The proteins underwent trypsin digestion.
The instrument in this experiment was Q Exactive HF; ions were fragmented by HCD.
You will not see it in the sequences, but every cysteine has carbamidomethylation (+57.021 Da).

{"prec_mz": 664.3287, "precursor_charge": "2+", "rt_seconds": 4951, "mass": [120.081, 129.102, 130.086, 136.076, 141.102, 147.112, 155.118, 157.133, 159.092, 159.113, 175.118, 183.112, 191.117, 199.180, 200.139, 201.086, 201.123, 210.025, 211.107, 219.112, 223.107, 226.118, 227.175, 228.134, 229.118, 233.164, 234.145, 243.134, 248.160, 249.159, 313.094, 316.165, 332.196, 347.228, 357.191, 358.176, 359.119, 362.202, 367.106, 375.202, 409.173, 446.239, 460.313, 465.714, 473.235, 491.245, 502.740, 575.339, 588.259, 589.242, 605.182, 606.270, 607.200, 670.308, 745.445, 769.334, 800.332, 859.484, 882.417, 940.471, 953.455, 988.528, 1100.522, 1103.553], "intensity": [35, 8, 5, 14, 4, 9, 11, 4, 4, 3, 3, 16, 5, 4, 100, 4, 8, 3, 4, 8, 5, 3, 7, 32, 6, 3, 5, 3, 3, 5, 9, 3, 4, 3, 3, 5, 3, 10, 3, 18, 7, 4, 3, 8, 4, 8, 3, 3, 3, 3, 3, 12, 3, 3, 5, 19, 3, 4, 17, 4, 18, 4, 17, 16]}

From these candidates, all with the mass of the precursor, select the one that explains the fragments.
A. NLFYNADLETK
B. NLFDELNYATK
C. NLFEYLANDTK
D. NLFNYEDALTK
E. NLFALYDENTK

Answer E: NLFALYDENTK. In terms of matched b and y ions, the counts are 6 for A, 6 for B, 6 for C, 6 for D and 12 for E.

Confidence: 99%
Fragment matches:
120.081  immonium F
129.102  y1-H2O
130.086  y1-NH3
136.076  immonium Y
147.112  y1
191.117  int(FA-CO)
200.139  a2
211.107  b2-NH3
219.112  int(FA)
228.134  b2
248.160  y2
332.196  int(LFA)
357.191  b3-H2O
358.176  b3-NH3
359.119  int(DEN)
362.202  y3
375.202  b3
446.239  b4
473.235  y4-H2O
491.245  y4
588.259  y5-H2O
589.242  y5-NH3
606.270  y5
769.334  y6
882.417  y7
953.455  y8
1100.522  y9